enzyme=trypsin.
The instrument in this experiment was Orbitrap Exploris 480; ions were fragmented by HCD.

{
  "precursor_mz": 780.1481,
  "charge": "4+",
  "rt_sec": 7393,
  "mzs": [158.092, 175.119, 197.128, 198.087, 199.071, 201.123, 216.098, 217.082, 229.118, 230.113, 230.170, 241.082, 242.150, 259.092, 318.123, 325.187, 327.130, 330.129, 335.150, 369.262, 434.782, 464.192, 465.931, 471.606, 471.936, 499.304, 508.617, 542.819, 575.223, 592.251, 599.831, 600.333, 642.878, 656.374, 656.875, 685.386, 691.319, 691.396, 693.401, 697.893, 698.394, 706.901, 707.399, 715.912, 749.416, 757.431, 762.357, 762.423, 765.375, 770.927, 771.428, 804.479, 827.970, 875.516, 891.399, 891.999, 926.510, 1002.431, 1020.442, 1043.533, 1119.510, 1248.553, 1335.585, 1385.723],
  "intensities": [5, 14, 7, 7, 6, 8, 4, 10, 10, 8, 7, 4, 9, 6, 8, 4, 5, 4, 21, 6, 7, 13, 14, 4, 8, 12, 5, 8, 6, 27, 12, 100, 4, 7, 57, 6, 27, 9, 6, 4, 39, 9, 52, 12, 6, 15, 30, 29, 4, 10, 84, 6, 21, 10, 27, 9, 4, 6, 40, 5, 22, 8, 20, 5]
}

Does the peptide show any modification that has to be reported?
Yes, the peptide is modified: a TMTpro tag on the N-terminus, a TMTpro tag on K1 and carbamidomethylation on C20.

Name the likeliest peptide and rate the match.
1. (+304.21)-K(+304.21)MESDLTQLQSEVEEAVQEC(+57.02)R (prob. 99%)

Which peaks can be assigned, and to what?
* 158.09 = y1-NH3
* 175.12 = y1
* 198.09 = internal QS-H2O
* 199.07 = internal ES-H2O
* 201.12 = internal DL-CO
* 216.10 = internal QS
* 217.08 = internal ES
* 229.12 = internal DL
* 230.11 = internal TQ
* 241.08 = internal EE-H2O
* 242.15 = internal QL
* 259.09 = internal EE
* 318.12 = y2-NH3
* 330.13 = internal EEA
* 335.15 = y2
* 369.26 = b1^2
* 434.78 = b2^2
* 464.19 = y3
* 499.30 = b3^2
* 542.82 = b4^2
* 575.22 = y4-NH3
* 592.25 = y4
* 600.33 = b5^2
* 656.88 = b6^2
* 691.32 = y5
* 698.39 = b7-H2O^2
* 707.40 = b7^2
* 762.36 = y6
* 762.42 = b8-H2O^2
* 771.43 = b8^2
* 827.97 = b9^2
* 891.40 = y7
* 892.00 = b10^2
* 926.51 = b11-H2O^2
* 1002.43 = y8-H2O
* 1020.44 = y8
* 1119.51 = y9
* 1248.55 = y10
* 1335.59 = y11
Probable co-eluting peptide: (+304.21)-LSDALAVEDDQVAPVPLNVVETSSSVR, charge 4, m/z 779.42; its peaks: b4 691.40, y7 765.38, b5 804.48, b6 875.52